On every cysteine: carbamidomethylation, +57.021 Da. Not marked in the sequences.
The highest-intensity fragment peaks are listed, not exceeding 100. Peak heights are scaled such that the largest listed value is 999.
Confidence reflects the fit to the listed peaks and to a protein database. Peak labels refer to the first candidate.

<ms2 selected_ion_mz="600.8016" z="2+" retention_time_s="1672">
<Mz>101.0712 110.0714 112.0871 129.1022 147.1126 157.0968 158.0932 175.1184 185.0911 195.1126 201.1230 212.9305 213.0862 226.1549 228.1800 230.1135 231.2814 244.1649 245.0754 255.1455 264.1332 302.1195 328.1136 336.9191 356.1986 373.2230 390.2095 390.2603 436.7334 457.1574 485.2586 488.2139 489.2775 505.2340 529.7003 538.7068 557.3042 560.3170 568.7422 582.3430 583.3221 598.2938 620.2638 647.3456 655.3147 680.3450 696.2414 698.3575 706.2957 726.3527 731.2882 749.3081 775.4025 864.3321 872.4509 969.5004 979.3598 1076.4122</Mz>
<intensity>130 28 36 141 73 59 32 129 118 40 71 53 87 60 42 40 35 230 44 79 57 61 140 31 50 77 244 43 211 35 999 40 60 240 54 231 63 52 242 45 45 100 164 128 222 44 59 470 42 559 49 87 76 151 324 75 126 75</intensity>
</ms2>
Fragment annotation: [(101.0712, "Q immonium"), (112.0871, "R-NH3 immonium"), (158.0932, "y_1-NH3"), (175.1184, "y_1"), (436.7334, "y_9++"), (485.2586, "y_10++"), (489.2775, "y_5"), (560.3170, "y_6"), (647.3456, "y_7"), (775.4025, "y_8"), (872.4509, "y_9"), (969.5004, "y_10")]
Peptide: SGSPPQSAGASVR (secure)
Mods: none; Intensity explained: 31%; Backbone bonds with an ion: 7 of 12; Protein match: Neogenin (Neo1, P97798); Precursor neutral mass: 1199.589 Da
Likely interfering peptide: RPGATDGAPDDEDDGASR, charge 3, m/z 601.26; its peaks: y_4 390.2095, y_5 505.2340, b_6 598.2938, y_6 620.2638, b_7 655.3147, b_8 726.3527, y_7 749.3081, y_8 864.3321, y_9 979.3598, y_10 1076.4122

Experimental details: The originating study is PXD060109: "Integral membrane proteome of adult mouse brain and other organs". Species sampled: Mus musculus. Proteolysis was carried out with trypsin.